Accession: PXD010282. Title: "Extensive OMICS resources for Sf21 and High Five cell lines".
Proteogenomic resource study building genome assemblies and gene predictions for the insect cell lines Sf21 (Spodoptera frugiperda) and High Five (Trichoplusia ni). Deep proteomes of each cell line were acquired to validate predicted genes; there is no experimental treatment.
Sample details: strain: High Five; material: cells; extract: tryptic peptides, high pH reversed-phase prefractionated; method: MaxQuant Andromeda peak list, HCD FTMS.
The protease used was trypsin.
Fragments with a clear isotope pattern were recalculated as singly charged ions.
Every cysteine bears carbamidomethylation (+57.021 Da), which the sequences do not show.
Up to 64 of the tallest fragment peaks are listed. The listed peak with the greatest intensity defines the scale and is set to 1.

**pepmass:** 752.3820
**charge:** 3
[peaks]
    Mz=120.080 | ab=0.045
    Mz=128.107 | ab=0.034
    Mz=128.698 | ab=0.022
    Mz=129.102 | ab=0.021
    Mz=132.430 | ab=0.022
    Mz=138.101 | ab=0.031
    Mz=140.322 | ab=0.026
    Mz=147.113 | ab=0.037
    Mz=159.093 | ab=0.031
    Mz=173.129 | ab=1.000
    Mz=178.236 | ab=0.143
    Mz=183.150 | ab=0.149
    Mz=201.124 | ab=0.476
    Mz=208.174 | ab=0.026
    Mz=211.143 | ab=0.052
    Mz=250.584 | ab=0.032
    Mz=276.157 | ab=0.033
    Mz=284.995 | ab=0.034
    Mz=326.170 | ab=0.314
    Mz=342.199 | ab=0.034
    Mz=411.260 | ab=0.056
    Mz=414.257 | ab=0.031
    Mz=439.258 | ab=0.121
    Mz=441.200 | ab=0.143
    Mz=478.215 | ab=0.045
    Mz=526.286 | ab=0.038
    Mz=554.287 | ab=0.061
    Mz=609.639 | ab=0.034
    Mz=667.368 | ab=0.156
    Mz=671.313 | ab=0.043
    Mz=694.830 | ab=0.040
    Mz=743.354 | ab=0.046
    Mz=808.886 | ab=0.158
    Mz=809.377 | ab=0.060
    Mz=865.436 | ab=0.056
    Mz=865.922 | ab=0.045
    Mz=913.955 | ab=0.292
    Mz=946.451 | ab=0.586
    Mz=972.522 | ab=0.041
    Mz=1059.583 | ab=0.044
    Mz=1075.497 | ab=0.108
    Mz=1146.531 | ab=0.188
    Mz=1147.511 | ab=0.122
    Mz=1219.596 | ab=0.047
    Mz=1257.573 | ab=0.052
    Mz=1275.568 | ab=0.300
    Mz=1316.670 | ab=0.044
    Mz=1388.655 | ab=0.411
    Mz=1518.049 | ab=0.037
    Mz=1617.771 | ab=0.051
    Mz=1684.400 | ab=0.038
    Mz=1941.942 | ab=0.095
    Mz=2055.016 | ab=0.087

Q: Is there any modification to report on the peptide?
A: No modifications to list.

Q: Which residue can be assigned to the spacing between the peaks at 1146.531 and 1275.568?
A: Gap of 129.037 observed, consistent with residue mass 129.043 for glutamate (E).

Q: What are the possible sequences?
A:
1) SILDPIDILEAEPKQDSDEK (high, 99%)

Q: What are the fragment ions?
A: 173.129 (a2+), 946.451 (y8+), 201.124 (b2+), 1388.655 (y12+), 326.170 (internal-LDP), 1275.568 (y11+), 913.955 (y16++), 1146.531 (y10+), 808.886 (y14++), 183.150 (internal-PI-CO), 441.200 (internal-DPID), 439.258 (internal-ILDP), 1075.497 (y9+), 1941.942 (y17+), 2055.016 (y18+), 865.436 (y15++), 211.143 (internal-PI), 1257.573 (y11-H2O+), 478.215 (y4+), 694.830 (y12++), 526.286 (b5+), 147.113 (y1+), 276.157 (y2+), 129.102 (y1-H2O+)

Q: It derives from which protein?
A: Protein disabled-like isoform X1 (LOC113503760, A0A7E5WLM8, Trichoplusia ni), residues 746 to 765.

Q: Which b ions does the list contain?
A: b2 and b5.